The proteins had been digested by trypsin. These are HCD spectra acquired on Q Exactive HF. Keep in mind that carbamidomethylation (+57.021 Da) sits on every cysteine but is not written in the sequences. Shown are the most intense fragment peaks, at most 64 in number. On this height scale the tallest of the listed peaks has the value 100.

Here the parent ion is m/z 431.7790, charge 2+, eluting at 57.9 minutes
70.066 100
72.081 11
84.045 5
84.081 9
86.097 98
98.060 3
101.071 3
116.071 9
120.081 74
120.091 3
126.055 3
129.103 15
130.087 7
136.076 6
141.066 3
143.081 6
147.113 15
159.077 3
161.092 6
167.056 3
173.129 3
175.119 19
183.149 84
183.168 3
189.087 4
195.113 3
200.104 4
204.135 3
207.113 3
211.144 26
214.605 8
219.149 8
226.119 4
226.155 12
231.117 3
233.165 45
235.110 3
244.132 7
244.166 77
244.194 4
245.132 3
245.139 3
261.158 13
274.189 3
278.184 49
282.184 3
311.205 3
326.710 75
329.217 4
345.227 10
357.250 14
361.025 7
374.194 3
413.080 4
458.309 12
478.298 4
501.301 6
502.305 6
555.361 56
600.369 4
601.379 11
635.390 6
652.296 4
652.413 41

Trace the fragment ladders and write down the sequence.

The precursor, m/z 431.7790 with charge state 2+, has neutral mass 861.543 Da.

Start at 19.018 (water plus a proton) and follow the y series from the C-terminus:
y1 175.119: +156.101 = R
y2 274.189: +99.070 = V
y3 345.227: +71.038 = A
y4 458.309: +113.082 = L/I
y5 555.361: +97.052 = P
y6 652.413: +97.052 = P
Mass difference, last y ion to MH+: 210.14 = possibly L/I + P (order not shown)

What the steps support is {210.14}PPLAVR; they leave the rest open. L stands for leucine or isoleucine, which have the same mass.

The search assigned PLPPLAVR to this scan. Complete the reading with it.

210.14: PL, 210.137 by calculation
Its calculated mass is 861.544 Da, and the precursor gives 861.543.

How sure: 99%
Fragment matches: 70.07 (immonium P) | 86.10 (immonium L/I) | 183.15 (a2) | 326.71 (y6^2) | 555.36 (y5) | 278.18 (y5^2) | 652.41 (y6) | 211.14 (b2) | 175.12 (y1) | 458.31 (y4) | 72.08 (immonium V) | 345.23 (y3) | 635.39 (y6-NH3) | 195.11 (int. PP) | 274.19 (y2)